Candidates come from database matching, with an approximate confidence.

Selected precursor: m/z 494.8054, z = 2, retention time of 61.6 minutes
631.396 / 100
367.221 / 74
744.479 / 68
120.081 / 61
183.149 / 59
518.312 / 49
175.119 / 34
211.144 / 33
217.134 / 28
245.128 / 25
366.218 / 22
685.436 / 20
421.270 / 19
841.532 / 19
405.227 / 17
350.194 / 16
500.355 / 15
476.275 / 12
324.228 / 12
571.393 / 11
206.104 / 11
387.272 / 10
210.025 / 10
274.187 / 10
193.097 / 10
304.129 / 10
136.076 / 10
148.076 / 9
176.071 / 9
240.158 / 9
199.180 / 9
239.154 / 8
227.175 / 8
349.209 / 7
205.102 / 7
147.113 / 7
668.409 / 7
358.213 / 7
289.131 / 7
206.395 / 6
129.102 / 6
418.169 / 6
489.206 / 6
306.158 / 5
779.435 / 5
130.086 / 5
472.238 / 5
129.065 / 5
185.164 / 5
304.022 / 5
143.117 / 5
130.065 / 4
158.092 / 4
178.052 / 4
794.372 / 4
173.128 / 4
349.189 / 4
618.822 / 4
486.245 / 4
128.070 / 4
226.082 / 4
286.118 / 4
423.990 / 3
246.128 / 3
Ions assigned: 120.081 (immonium F); 158.092 (y1-NH3); 175.119 (y1); 183.149 (PI-CO internal); 199.180 (II-CO internal); 211.144 (PI internal); 217.134 (a2); 227.175 (II internal); 245.128 (b2); 289.131 (y2-NH3); 306.158 (y2); 324.228 (PII internal); 358.213 (b3); 405.227 (y3); 421.270 (y7++); 518.312 (y4); 631.396 (y5); 744.479 (y6); 841.532 (y7)
Suggested sequence: FPIILVMR (confident)
Error: +2.3 ppm
From protein: Oocyte-secreted protein 4A (OOSP4A, A0A2R8YFL7)
Residues: 117-124
Neutral mass: 987.596 Da
Stretches of unproven order: none

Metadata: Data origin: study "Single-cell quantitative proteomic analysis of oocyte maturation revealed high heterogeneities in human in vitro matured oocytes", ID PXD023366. organism=Homo sapiens. Recorded for this sample: material: oocyte (single cell); time: metaphase II; treatment: in vivo maturation. Digestion was done with trypsin. Precursors were fragmented using HCD; instrument: Q Exactive HF.